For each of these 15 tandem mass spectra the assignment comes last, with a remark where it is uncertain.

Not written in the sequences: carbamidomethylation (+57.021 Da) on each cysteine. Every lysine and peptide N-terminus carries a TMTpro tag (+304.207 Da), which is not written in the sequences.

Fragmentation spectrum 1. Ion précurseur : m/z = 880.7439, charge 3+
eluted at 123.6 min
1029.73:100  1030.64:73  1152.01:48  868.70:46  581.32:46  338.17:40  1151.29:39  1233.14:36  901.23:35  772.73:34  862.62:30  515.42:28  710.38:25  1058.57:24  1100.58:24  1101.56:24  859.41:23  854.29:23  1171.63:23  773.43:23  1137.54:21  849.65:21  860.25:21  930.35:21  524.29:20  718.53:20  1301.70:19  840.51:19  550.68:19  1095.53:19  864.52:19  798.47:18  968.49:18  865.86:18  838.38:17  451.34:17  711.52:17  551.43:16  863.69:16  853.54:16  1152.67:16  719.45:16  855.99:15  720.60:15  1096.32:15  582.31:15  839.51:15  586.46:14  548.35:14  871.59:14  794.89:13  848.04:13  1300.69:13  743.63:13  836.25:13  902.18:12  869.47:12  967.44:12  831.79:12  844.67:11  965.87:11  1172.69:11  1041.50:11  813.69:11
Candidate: DEYFAVAAEN[Deamidated]EQEQEGWYR isolated at M+1
Confidence in the match: 0.45
Competing matches: DEYFAVAAENEQEQEGWYR isolated at M+2 (prob. 0.40); other (prob. 0.15)
Either deamidation, or the instrument picked a heavier isotope.
Explained peaks (top candidate): {"y_2+": 338.17, "y_3+": 524.29, "y_4+": 581.32, "y_5+": 710.38, "y_6+": 838.38, "y_7+": 967.44, "y_8+": 1095.53, "y_8++": 548.35, "b_4+": 859.41, "b_7+": 1100.58, "b_8+": 1171.63, "b_9+": 1300.69, "b_11++": 772.73, "b_13++": 901.23, "b_16++": 1058.57, "b_17++": 1152.01, "b_18++": 1233.14, "b_15++ or b_6+": 1029.73, "y_4+ M+1": 582.31, "b_8+ M+1": 1172.69}

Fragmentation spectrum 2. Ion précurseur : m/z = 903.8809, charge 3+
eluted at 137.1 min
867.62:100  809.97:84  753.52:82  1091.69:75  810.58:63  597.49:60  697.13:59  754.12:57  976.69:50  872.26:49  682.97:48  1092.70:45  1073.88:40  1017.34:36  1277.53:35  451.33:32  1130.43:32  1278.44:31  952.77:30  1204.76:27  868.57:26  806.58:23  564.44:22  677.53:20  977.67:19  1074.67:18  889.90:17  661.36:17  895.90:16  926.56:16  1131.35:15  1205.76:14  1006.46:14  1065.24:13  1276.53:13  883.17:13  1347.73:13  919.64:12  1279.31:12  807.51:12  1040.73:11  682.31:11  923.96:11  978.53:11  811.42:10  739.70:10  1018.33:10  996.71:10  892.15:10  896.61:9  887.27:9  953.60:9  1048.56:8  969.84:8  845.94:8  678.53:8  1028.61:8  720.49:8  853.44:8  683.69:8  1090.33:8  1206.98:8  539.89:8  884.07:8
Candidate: KQNVDQALLN[Deamidated]GLELLK
Confidence in the match: 0.99
Theoretical neutral mass: 2708.6258 Da | Precursor error: -1.8 ppm
Explained peaks: {"y_1+": 451.33, "y_2+": 564.44, "y_3+": 677.53, "y_4+": 806.58, "y_5+": 919.64, "y_6+": 976.69, "y_7+": 1091.69, "y_8+": 1204.76, "b_4++": 539.89, "b_5++": 597.49, "b_6++": 661.36, "b_7++": 697.13, "b_8++": 753.52, "b_9++": 809.97, "b_10++": 867.62, "b_12++": 952.77, "b_13++": 1017.34, "b_14++": 1073.88, "b_15++": 1130.43, "b_11-H2O++": 887.27, "y_3+ M+1": 678.53, "y_4+ M+1": 807.51, "y_6+ M+1": 977.67, "y_7+ M+1": 1092.70, "y_8+ M+1": 1205.76}

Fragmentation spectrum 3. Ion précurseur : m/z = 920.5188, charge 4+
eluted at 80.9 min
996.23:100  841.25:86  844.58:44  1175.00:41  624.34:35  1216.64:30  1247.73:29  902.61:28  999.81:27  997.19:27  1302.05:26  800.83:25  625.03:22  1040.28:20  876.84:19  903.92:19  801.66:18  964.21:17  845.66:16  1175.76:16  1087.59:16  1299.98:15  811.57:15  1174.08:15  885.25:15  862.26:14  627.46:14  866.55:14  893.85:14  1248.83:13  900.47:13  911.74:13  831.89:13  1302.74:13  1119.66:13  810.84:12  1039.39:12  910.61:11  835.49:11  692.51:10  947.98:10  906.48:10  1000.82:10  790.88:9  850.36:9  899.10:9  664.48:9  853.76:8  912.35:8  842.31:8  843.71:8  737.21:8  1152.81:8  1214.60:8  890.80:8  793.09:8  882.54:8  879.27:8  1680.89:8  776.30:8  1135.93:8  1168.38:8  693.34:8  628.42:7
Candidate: DKAPVQPQQSPAAAPGGTDEKPSGK isolated at M+1
Confidence in the match: 0.50
Competing matches: DKAPVQPQ[Deamidated]QSPAAAPGGTDEKPSGK (prob. 0.10); DKAPVQPQQ[Deamidated]SPAAAPGGTDEKPSGK (prob. 0.05); other (prob. 0.35)
Explained peaks (top candidate): {"y_4+": 692.51, "y_6++": 627.46, "y_11+": 1680.89, "y_11++": 841.25, "y_12++": 876.84, "y_13++": 912.35, "y_14++": 947.98, "y_15++": 996.23, "y_19++": 1216.64, "b_5+": 1119.66, "b_6+": 1247.73, "b_6++": 624.34, "b_8++": 737.21, "b_10++": 844.58, "b_13++": 964.21, "b_14++": 999.81, "b_3-NH3+": 906.48, "b_2-NH3+ or b_10-H2O++": 835.49, "b_6+ M+1": 1248.83}

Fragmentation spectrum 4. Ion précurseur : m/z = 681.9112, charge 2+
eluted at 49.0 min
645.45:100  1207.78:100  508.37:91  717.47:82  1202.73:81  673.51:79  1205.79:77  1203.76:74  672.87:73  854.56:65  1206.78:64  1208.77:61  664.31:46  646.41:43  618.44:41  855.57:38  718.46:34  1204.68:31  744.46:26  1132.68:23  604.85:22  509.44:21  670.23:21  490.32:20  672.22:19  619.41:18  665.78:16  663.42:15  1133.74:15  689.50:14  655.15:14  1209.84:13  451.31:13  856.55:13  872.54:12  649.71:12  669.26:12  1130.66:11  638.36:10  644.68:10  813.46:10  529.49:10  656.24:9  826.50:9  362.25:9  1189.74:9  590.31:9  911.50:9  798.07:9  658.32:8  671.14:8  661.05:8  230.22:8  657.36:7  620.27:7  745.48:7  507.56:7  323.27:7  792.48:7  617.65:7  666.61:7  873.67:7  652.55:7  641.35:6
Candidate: GQQVHGK isolated at M+1
Confidence in the match: 0.99
Theoretical neutral mass: 1360.8072 Da
Explained peaks: {"y_1+": 451.31, "y_2+": 508.37, "y_3+": 645.45, "y_4+": 744.46, "y_5+": 872.54, "b_1+": 362.25, "b_2+": 490.32, "b_3+": 618.44, "b_4+": 717.47, "b_5+": 854.56, "b_6+": 911.50, "a_3+": 590.31, "a_4+": 689.50, "a_5+": 826.50, "p-H2O++": 672.87, "y_2+ M+1": 509.44, "b_3+ M+1": 619.41, "y_3+ M+1": 646.41, "b_4+ M+1": 718.46, "y_4+ M+1": 745.48, "b_5+ M+1": 855.57, "y_5+ M+1": 873.67}

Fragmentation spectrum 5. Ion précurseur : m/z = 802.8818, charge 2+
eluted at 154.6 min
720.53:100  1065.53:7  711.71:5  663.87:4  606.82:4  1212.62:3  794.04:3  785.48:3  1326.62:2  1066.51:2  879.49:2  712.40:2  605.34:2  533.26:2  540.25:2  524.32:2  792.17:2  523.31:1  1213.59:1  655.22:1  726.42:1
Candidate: EDENSWFNLF
Confidence in the match: 0.90
Theoretical neutral mass: 1603.7479 Da | Precursor error: +0.7 ppm
Explained peaks: {"y_4+": 540.25, "b_5+": 879.49, "b_6+": 1065.53, "b_7+": 1212.62, "b_8+": 1326.62, "y_4-NH3+": 523.31, "p-H2O++": 794.04, "b_6+ M+1": 1066.51, "b_7+ M+1": 1213.59}

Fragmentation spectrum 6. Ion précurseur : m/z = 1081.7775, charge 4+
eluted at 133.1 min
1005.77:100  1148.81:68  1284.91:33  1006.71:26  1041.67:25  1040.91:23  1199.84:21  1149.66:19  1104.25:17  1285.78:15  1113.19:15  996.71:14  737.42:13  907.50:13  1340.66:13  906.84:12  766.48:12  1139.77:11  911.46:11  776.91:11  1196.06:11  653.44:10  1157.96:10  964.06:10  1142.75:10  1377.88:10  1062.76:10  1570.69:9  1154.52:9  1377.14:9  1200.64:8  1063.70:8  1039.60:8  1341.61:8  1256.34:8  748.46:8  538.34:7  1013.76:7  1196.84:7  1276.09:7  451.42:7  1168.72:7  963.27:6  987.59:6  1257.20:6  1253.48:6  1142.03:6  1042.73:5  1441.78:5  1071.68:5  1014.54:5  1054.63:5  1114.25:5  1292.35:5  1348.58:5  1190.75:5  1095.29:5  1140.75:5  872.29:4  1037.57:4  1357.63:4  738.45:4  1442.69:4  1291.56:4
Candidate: GEEQYGADGETEGQGLDTTAPGLMGTEQLSTELDSK isolated at M+1
Confidence in the match: 0.80
Competing matches: GEEQYGADGETEGQ[Deamidated]GLDTTAPGLMGTEQLSTELDSK (prob. 0.05); other (prob. 0.15)
Explained peaks (top candidate): {"y_1+": 451.42, "y_2+": 538.34, "y_3+": 653.44, "y_4+": 766.48, "y_6+": 996.71, "y_16++": 1005.77, "y_19++": 1142.03, "y_20++": 1199.84, "y_21++": 1256.34, "y_22++": 1284.91, "y_24++": 1377.14, "b_5+": 911.46, "b_7+": 1039.60, "b_8+": 1154.52, "b_10+": 1340.66, "b_12+": 1570.69, "b_18++": 1071.68, "b_20++": 1157.96, "y_20-H2O++": 1190.75, "b_18-H2O++": 1062.76, "b_19-H2O++": 1113.19, "b_20-H2O++": 1148.81, "b_10+ M+1": 1341.61}

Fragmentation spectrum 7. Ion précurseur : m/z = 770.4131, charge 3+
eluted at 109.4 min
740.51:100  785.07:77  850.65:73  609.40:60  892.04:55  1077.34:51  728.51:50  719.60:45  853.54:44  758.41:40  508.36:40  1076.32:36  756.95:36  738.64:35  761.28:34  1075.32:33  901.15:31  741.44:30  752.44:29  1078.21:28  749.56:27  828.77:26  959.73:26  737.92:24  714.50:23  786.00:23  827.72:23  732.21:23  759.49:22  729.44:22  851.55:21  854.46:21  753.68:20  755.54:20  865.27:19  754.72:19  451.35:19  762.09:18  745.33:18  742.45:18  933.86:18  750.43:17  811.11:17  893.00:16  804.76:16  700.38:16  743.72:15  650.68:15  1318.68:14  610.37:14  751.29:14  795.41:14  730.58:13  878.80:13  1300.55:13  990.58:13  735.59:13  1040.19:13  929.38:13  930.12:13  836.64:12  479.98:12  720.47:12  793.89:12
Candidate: FQTNYASTTHLMTGK isolated at M+1
Confidence in the match: 0.95
Theoretical neutral mass: 2307.2178 Da
Explained peaks: {"y_1+": 451.35, "y_2+": 508.36, "y_3+": 609.40, "y_4+": 740.51, "y_5+": 853.54, "y_6+": 990.58, "y_13++": 865.27, "b_4+": 795.41, "b_9+": 1318.68, "b_10++": 728.51, "b_11++": 785.07, "b_12++": 850.65, "b_13++": 901.15, "b_10-H2O++": 719.60, "b_13-H2O++": 892.04, "b_14++ or y_14++": 929.38, "y_3+ M+1": 610.37, "y_4+ M+1": 741.44, "y_5+ M+1": 854.46}

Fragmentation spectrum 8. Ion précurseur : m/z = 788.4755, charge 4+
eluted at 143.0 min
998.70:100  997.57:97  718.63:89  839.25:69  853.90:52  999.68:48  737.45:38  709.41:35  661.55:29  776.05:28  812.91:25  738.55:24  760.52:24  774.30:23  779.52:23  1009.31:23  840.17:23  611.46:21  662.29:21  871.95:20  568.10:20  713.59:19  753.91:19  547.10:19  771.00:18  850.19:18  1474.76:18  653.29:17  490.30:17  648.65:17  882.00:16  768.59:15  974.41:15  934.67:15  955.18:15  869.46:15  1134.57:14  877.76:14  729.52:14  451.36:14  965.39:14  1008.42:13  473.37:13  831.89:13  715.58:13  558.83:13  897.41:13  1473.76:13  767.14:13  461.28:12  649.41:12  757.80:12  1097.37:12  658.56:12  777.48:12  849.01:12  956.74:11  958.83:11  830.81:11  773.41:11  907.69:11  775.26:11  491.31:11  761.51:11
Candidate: KEILETIQLPLEHPELLSLGLR isolated at M+1
Confidence in the match: 0.75
Competing matches: KEILETIQ[Deamidated]LPLEHPELLSLGLR (prob. 0.05); other (prob. 0.20)
Either deamidation, or the instrument picked a heavier isotope.
Explained peaks (top candidate): {"y_6+": 658.56, "y_9+": 997.57, "y_10+": 1134.57, "y_10++": 568.10, "y_13+": 1473.76, "y_17++": 965.39, "b_4++": 547.10, "b_5++": 611.46, "b_9++": 839.25, "b_17+++": 869.46, "b_20+++": 955.18, "a_1+": 709.41, "b_7++ or b_13+++": 718.63, "b_1+ or y_13++": 737.45}

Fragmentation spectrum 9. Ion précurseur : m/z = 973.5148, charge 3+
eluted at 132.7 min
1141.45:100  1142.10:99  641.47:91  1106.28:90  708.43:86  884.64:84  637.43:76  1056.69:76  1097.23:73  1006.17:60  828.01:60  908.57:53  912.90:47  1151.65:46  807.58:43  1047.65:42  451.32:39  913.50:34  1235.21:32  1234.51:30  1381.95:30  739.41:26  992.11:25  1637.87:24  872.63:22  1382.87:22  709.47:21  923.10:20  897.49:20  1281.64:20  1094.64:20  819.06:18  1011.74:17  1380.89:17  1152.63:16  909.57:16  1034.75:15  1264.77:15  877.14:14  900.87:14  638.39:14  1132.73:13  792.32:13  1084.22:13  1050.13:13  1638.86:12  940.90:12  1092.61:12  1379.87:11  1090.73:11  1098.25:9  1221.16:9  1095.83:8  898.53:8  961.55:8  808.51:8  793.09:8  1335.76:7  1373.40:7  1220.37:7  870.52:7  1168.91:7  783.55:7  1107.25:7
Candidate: RYDSAPATDGSGTALGWTVAWK
Confidence in the match: 0.99
Theoretical neutral mass: 2917.5220 Da | Precursor error: +0.2 ppm
Explained peaks: {"y_1+": 451.32, "y_2+": 637.43, "y_3+": 708.43, "y_4+": 807.58, "y_5+": 908.57, "y_6+": 1094.64, "y_7+": 1151.65, "y_8+": 1264.77, "y_9+": 1335.76, "y_13+": 1637.87, "y_14++": 877.14, "y_17++": 1011.74, "y_19++": 1090.73, "b_3+": 739.41, "b_5+": 897.49, "b_9+": 1281.64, "b_9++": 641.47, "b_13++": 792.32, "b_14++": 828.01, "b_15++": 884.64, "b_16++": 912.90, "b_17++": 1006.17, "b_18++": 1056.69, "b_19++": 1106.28, "b_20++": 1141.45, "b_21++": 1234.51, "b_13-H2O++": 783.55, "b_14-H2O++": 819.06, "b_19-H2O++": 1097.23, "b_20-H2O++": 1132.73, "y_2+ M+1": 638.39, "y_3+ M+1": 709.47, "y_4+ M+1": 808.51, "b_5+ M+1": 898.53, "y_5+ M+1": 909.57, "y_6+ M+1": 1095.83, "y_7+ M+1": 1152.63, "y_13+ M+1": 1638.86}

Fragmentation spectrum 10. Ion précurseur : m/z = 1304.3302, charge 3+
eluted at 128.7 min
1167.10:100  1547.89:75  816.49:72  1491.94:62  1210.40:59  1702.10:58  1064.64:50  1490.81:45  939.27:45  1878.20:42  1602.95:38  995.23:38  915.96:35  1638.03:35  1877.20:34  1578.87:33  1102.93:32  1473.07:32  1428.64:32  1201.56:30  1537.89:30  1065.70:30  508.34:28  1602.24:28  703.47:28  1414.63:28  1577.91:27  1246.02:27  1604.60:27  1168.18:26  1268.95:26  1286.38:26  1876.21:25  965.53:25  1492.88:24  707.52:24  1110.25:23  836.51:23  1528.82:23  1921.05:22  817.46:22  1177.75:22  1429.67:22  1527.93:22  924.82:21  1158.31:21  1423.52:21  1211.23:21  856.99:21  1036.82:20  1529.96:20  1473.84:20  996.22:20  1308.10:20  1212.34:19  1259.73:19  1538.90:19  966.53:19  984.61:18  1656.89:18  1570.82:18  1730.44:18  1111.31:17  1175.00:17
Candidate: SSSHLPAN[Deamidated]SQDVQGYITNQSPESIVEEAQGK isolated at M+1
Confidence in the match: 0.45
Competing matches: SSSHLPANSQ[Deamidated]DVQGYITNQSPESIVEEAQGK isolated at M+1 (prob. 0.15); SSSHLPANSQDVQGYITN[Deamidated]QSPESIVEEAQGK isolated at M+1 (prob. 0.15); SSSHLPANSQDVQ[Deamidated]GYITNQSPESIVEEAQGK isolated at M+1 (prob. 0.10)
Explained peaks (top candidate): {"y_2+": 508.34, "y_4+": 707.52, "y_5+": 836.51, "y_6+": 965.53, "y_7+": 1064.64, "y_8+": 1177.75, "y_11+": 1490.81, "y_12+": 1577.91, "y_15+": 1921.05, "y_26++": 1547.89, "y_27++": 1604.60, "b_4+": 703.47, "b_5+": 816.49, "b_7+": 984.61, "b_12+": 1528.82, "b_13+": 1656.89, "b_15++": 939.27, "b_18++": 1102.93, "b_19++": 1167.10, "b_20++": 1210.40, "b_25++": 1473.07, "b_26++": 1537.89, "b_27++": 1602.24, "b_28++": 1638.03, "b_29++": 1702.10, "b_30++": 1730.44, "b_19-H2O++": 1158.31, "b_24-H2O++": 1414.63, "b_5+ M+1": 817.46, "y_7+ M+1": 1065.70, "b_12+ M+1": 1529.96}

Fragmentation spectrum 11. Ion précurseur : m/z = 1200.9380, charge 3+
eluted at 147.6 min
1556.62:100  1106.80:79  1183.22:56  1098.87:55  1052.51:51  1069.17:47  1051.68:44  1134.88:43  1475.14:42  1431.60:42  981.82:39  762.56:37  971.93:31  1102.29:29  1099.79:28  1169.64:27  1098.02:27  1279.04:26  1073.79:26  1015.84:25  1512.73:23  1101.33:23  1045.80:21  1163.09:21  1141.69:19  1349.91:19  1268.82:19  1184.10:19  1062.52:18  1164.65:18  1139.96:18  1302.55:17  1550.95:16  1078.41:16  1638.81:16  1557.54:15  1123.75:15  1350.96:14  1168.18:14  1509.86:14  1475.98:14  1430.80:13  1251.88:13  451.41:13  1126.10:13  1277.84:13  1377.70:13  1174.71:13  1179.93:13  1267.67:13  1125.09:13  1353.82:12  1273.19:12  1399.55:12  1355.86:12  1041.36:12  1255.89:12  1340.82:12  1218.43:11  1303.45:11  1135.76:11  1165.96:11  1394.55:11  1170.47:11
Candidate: LLVGAADGYLYMYNLDPQEGGECALMK isolated at M+1
Confidence in the match: 0.55
Competing matches: other (prob. 0.45)
Explained peaks: {"y_1+": 451.41, "y_8+": 1169.64, "y_11++": 762.56, "y_12+": 1638.81, "y_18++": 1218.43, "b_9+": 1164.65, "b_10+": 1277.84, "b_15++": 981.82, "b_21++": 1273.19, "b_25++": 1509.86, "y_8+ M+1": 1170.47}

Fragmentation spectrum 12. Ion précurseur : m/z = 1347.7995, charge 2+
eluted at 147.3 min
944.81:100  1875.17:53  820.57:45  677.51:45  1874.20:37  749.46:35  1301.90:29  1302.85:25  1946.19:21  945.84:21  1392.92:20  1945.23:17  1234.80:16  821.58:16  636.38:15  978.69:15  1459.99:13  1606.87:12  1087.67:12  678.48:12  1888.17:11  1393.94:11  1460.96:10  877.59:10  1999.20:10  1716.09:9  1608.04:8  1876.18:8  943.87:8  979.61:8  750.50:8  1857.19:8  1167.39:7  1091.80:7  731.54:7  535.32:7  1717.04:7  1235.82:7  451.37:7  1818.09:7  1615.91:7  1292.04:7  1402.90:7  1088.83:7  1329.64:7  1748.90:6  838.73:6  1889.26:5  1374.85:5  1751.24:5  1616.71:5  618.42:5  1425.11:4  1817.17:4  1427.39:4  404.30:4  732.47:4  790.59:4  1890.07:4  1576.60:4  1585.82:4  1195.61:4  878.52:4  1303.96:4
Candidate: VMTIAPGLFGTPLLTSLPEK isolated at M+1
Confidence in the match: 0.99
Theoretical neutral mass: 2692.5734 Da
Explained peaks: {"y_1+": 451.37, "y_3+": 677.51, "y_4+": 790.59, "y_5+": 877.59, "y_6+": 978.69, "y_7+": 1091.80, "y_9+": 1301.90, "y_10+": 1402.90, "y_11+": 1459.99, "y_12+": 1606.87, "y_15+": 1874.20, "y_16+": 1945.23, "b_1+": 404.30, "b_2+": 535.32, "b_3+": 636.38, "b_4+": 749.46, "b_5+": 820.57, "b_8+": 1087.67, "b_9+": 1234.80, "b_11+": 1392.92, "b_14+": 1716.09, "b_15+": 1817.17, "y_15-NH3+": 1857.19, "b_3-H2O+": 618.42, "b_4-H2O+": 731.54, "b_11-H2O+": 1374.85, "b_17-H2O+": 1999.20, "y_3+ M+1": 678.48, "b_4+ M+1": 750.50, "b_5+ M+1": 821.58, "y_5+ M+1": 878.52, "y_6+ M+1": 979.61, "b_8+ M+1": 1088.83, "b_9+ M+1": 1235.82, "y_9+ M+1": 1302.85, "b_11+ M+1": 1393.94, "y_11+ M+1": 1460.96, "y_12+ M+1": 1608.04, "b_14+ M+1": 1717.04, "y_15+ M+1": 1875.17, "y_16+ M+1": 1946.19}

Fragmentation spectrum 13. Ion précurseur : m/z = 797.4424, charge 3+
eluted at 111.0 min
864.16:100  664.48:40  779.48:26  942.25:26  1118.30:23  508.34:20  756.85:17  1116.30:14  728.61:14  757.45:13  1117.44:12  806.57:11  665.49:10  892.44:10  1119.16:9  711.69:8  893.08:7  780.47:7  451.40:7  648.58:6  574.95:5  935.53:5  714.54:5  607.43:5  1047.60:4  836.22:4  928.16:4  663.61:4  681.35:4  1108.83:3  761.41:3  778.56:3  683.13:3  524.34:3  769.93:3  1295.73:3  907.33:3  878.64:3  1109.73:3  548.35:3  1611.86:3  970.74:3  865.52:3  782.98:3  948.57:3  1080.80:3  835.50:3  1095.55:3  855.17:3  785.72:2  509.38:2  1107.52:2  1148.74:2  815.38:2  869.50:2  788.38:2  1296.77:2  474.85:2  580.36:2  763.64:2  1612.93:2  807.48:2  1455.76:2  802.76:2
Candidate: QRPYVVTFCGVN[Deamidated]GVGK
Confidence in the match: 0.99
Theoretical neutral mass: 2389.3073 Da | Precursor error: -0.8 ppm
Explained peaks: {"y_1+": 451.40, "y_2+": 508.34, "y_3+": 607.43, "y_4+": 664.48, "y_5+": 779.48, "y_6+": 878.64, "y_7+": 935.53, "y_8+": 1095.55, "y_8++": 548.35, "b_5+": 948.57, "b_5++": 474.85, "b_6+": 1047.60, "b_6++": 524.34, "b_7+": 1148.74, "b_7++": 574.95, "b_8+": 1295.73, "b_8++": 648.58, "b_9+": 1455.76, "b_9++": 728.61, "b_10++": 756.85, "b_11+": 1611.86, "b_11++": 806.57, "b_12++": 864.16, "b_13++": 892.44, "b_14++": 942.25, "y_2+ M+1": 509.38, "y_4+ M+1": 665.49, "y_5+ M+1": 780.47, "b_8+ M+1": 1296.77, "b_11+ M+1": 1612.93}

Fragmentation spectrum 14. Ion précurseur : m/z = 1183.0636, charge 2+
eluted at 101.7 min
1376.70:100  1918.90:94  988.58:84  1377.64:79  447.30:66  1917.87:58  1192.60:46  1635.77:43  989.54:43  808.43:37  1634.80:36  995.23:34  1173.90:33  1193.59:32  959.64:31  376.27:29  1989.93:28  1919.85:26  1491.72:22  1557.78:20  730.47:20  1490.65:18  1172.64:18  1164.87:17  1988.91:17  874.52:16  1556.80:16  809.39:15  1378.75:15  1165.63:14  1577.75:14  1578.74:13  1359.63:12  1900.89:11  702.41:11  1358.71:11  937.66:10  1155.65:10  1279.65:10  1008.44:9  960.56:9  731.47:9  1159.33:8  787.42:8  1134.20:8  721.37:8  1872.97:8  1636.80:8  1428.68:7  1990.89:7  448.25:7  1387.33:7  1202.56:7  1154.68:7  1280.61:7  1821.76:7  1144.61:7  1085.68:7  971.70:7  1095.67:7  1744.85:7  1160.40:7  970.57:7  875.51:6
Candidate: AAPWGSNPSPSAESTQAMDR isolated at M+1
Confidence in the match: 0.90
Theoretical neutral mass: 2363.1137 Da
Explained peaks: {"y_6+": 721.37, "y_7+": 808.43, "y_9+": 1008.44, "y_11+": 1192.60, "y_12+": 1279.65, "y_13+": 1376.70, "y_14+": 1490.65, "y_15+": 1577.75, "y_16+": 1634.80, "y_18+": 1917.87, "y_18++": 959.64, "y_19+": 1988.91, "y_19++": 995.23, "b_1+": 376.27, "b_2+": 447.30, "b_4+": 730.47, "b_5+": 787.42, "b_6+": 874.52, "b_7+": 988.58, "b_8+": 1085.68, "b_9+": 1172.64, "b_13+": 1556.80, "b_15+": 1744.85, "b_16+": 1872.97, "y_13-H2O+": 1358.71, "y_13-NH3+": 1359.63, "y_18-NH3+": 1900.89, "b_7-H2O+": 970.57, "b_7-NH3+": 971.70, "b_9-H2O+": 1154.68, "b_9-NH3+": 1155.65, "a_4+": 702.41, "a_9+": 1144.61, "p-H2O++": 1173.90, "b_2+ M+1": 448.25, "b_4+ M+1": 731.47, "y_7+ M+1": 809.39, "b_6+ M+1": 875.51, "b_7+ M+1": 989.54, "y_11+ M+1": 1193.59, "y_12+ M+1": 1280.61, "y_13+ M+1": 1377.64, "y_15+ M+1": 1578.74, "y_16+ M+1": 1635.77}

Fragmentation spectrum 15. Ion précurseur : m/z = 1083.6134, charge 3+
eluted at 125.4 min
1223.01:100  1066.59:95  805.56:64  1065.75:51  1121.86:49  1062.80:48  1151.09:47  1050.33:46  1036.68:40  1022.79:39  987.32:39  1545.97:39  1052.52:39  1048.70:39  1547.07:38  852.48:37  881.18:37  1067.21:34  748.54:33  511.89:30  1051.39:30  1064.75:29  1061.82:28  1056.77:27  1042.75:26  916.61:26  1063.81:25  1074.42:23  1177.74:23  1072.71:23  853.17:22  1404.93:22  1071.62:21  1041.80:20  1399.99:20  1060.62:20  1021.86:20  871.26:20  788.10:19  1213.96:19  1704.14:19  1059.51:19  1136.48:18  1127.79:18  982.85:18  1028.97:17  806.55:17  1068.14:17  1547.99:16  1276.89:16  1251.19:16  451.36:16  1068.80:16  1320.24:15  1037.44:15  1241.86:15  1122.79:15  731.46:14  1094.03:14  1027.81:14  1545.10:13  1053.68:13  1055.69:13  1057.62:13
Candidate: unassigned

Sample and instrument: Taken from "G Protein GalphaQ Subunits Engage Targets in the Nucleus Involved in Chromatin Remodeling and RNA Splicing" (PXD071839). The material is from Homo sapiens. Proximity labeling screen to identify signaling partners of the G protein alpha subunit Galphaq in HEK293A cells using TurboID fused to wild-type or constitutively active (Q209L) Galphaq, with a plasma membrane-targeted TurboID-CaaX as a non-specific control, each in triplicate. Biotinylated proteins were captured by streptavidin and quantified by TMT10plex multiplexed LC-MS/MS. Cleaved with trypsin. Recorded with CID fragmentation (instrument: Orbitrap Fusion). Fragment m/z values are accurate only to about 0.5.